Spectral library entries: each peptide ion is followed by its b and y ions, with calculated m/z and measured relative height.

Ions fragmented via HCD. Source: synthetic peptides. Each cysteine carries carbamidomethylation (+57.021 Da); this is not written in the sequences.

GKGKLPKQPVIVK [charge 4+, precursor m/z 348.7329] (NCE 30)
147.113 = 9999 y1
180.136 = 200 y3²⁺
186.124 = 4299 b2
237.162 = 200 b7³⁺
242.666 = 1200 b5²⁺
243.145 = 200 b3
246.181 = 5297 y2
278.197 = 600 y5²⁺
279.848 = 300 b8³⁺
291.192 = 200 b6²⁺
303.536 = 100 y8³⁺
312.199 = 400 b9³⁺
355.240 = 1200 b7²⁺
359.265 = 4699 y3
371.240 = 1500 b4
419.269 = 4399 b8²⁺
454.800 = 500 y8²⁺
458.334 = 700 y4
467.795 = 1000 b9²⁺
484.324 = 1400 b5
517.329 = 200 b10²⁺
555.386 = 900 y5
581.377 = 200 b6
683.445 = 200 y6
709.472 = 500 b7
837.531 = 200 b8

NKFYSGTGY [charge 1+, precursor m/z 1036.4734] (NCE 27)
239.103 = 500 y2
243.145 = 3999 b2
340.150 = 600 y3
390.214 = 6601 b3
397.172 = 1000 y4
484.204 = 2199 y5
553.277 = 9999 b4
640.309 = 5400 b5
647.267 = 5698 y6
697.330 = 3100 b6
794.336 = 4699 y7
798.378 = 7201 b7
855.400 = 3601 b8
922.430 = 2199 y8

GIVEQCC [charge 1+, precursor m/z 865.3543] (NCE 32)
171.113 = 1899 b2
179.048 = 5400 y1
270.181 = 3300 b3
339.079 = 9999 y2
399.224 = 1899 b4
467.138 = 1800 y3
527.282 = 700 b5
596.180 = 300 y4
687.313 = 500 b6
695.249 = 600 y5

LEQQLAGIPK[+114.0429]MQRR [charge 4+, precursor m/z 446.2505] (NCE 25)
175.119 = 200 y1
243.134 = 400 b2
310.508 = 700 y6³⁺
371.193 = 500 b3
416.732 = 100 y5²⁺
465.259 = 8598 y6²⁺
499.251 = 2500 b4
521.801 = 300 y7²⁺
550.311 = 9999 y8²⁺
585.830 = 7001 y9²⁺
612.335 = 1300 b5
642.372 = 700 y10²⁺
683.372 = 100 b6
706.401 = 200 y11²⁺
740.394 = 800 b7

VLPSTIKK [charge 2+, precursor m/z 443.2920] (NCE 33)
147.113 = 1500 y1
213.160 = 1700 b2
275.208 = 1899 y2
337.216 = 5898 y6²⁺
388.292 = 500 y3
393.758 = 200 y7²⁺
489.340 = 900 y4
576.372 = 2400 y5
673.424 = 9999 y6
786.508 = 300 y7

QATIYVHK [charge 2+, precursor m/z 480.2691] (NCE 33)
147.113 = 3899 y1
200.103 = 1300 b2
284.172 = 9999 y2
301.151 = 300 b3
330.197 = 500 y5²⁺
380.721 = 500 y6²⁺
383.240 = 3200 y3
407.216 = 1200 b7²⁺
416.240 = 100 y7²⁺
546.303 = 9398 y4
659.388 = 3200 y5
760.435 = 3701 y6
813.425 = 500 b7
831.472 = 1000 y7

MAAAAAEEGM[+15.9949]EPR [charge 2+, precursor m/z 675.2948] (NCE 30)
175.119 = 400 y1
203.085 = 5600 b2
272.172 = 3100 y2
274.122 = 8900 b3
345.159 = 4499 b4
401.214 = 700 y3
416.196 = 2600 b5
467.700 = 300 y8²⁺
487.233 = 1100 b6
503.219 = 600 y9²⁺
538.737 = 300 y10²⁺
548.250 = 400 y4
574.256 = 400 y11²⁺
605.271 = 4599 y5
616.276 = 400 b7
734.314 = 4899 y6
745.319 = 300 b8
863.356 = 6801 y7
934.393 = 9999 y8
1005.431 = 8300 y9
1076.468 = 3701 y10
1147.505 = 2400 y11
1218.542 = 500 y12

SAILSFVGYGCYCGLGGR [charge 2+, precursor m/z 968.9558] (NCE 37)
159.076 = 1200 b2
175.119 = 1300 y1
232.140 = 400 y2
272.160 = 4099 b3
289.162 = 1700 y3
385.245 = 500 b4
402.246 = 500 y4
459.267 = 1400 y5
472.277 = 300 b5
619.298 = 1100 y6
782.361 = 900 y7
942.392 = 1000 y8
999.414 = 4299 y9
1162.477 = 2300 y10
1219.498 = 9999 y11
1318.567 = 3999 y12
1465.635 = 1999 y13
1552.667 = 2600 y14
1665.751 = 600 y15

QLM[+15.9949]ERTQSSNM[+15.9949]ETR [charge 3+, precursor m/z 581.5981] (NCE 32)
175.119 = 1290 y1
242.150 = 968 b2
276.167 = 5483 y2
276.626 = 645 y4²⁺
333.647 = 645 y5²⁺
377.163 = 968 y6²⁺
388.192 = 645 b6²⁺
389.185 = 323 b3
405.209 = 2580 y3
420.679 = 323 y7²⁺
552.245 = 3225 y4
596.275 = 323 b10²⁺
613.283 = 2258 y10²⁺
666.288 = 4194 y5
669.792 = 645 b11²⁺
677.804 = 5805 y11²⁺
751.322 = 9999 y12²⁺
753.320 = 3872 y6
775.377 = 645 b6
807.864 = 2580 y13²⁺
840.352 = 4838 y7
968.410 = 323 y8

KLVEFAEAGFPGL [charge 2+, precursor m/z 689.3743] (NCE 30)
189.123 = 200 y2
286.176 = 9999 y3
341.255 = 200 b3
433.245 = 300 y4
617.366 = 200 b5
688.403 = 200 b6
817.445 = 400 b7
888.483 = 300 b8
945.504 = 1200 b9
1092.572 = 3501 b10

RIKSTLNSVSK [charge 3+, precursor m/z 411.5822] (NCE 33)
147.113 = 5497 y1
234.145 = 9999 y2
243.163 = 900 b4²⁺
270.192 = 2099 b2
293.687 = 600 b5²⁺
333.213 = 1500 y3
398.287 = 4099 b3
407.251 = 1000 b7²⁺
420.245 = 4299 y4
450.767 = 1000 b8²⁺
485.319 = 1500 b4
534.288 = 7997 y5
586.367 = 1999 b5
647.372 = 3501 y6
699.451 = 1200 b6
748.420 = 1100 y7
835.452 = 700 y8
900.526 = 1300 b8

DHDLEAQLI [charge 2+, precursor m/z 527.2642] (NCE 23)
132.102 = 1800 y1
245.186 = 2800 y2
253.093 = 100 b2
341.146 = 800 b6²⁺
405.175 = 2400 b7²⁺
461.717 = 1500 b8²⁺
481.204 = 300 b4
610.247 = 1500 b5
681.284 = 1500 b6
809.342 = 9999 b7
922.427 = 2900 b8

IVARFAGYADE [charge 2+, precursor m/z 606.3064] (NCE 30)
148.060 = 6000 y1
213.160 = 2900 b2
263.087 = 9999 y2
334.124 = 1600 y3
440.298 = 900 b4
497.188 = 700 y4
587.366 = 1000 b5
658.404 = 3200 b6
715.425 = 4299 b7
878.488 = 7797 b8
949.525 = 8998 b9
999.453 = 6601 y9
1064.552 = 5297 b10
1098.521 = 900 y10